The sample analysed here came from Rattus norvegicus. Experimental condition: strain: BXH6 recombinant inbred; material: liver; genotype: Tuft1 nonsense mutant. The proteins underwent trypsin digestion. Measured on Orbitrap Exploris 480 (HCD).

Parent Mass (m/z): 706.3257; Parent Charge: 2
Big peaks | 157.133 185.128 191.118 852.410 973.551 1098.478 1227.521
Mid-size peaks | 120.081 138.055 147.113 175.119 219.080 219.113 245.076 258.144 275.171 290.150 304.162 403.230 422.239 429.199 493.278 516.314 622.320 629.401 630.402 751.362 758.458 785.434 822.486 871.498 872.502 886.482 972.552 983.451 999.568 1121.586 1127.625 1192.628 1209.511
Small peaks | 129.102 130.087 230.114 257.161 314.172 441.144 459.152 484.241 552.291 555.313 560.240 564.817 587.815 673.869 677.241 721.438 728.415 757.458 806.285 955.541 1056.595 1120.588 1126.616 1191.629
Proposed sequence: AIEDMTEEAFQK
Assignment confidence: 0.99
Mods: none | Molecular formula: C60H94N14O23S | Calculated mass: 1410.6337 Da | Intensity explained: 58% | Backbone bonds with an ion: 10 of 11 | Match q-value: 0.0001 | From protein: Insulin-degrading enzyme (Ide, P35559) | Position in protein: 873-884 | Organism: Rattus norvegicus | Measured neutral mass: 1410.637 Da | Residues whose order the peaks leave open: A1-I2
Annotated peaks:
120.081  imm. F
129.102  y1-H2O
130.087  y1-NH3
147.113  y1
157.133  a2
185.128  b2
245.076  int ED
257.161  y2-H2O
258.144  y2-NH3
275.171  y2
314.172  b3
422.239  y3
429.199  b4
493.278  y4
560.240  b5
622.320  y5
751.362  y6
852.410  y7
983.451  y8
1098.478  y9
1209.511  y10-H2O
1227.521  y10
Looks chimeric with: AFAM[Oxidation]TNQILVER (2+, m/z 704.87): y1 175.119, b2 219.113, b3 290.150, y2 304.162, y3 403.230, y4 516.314, y5 629.401, y6 757.458, y7 871.498, y8 972.552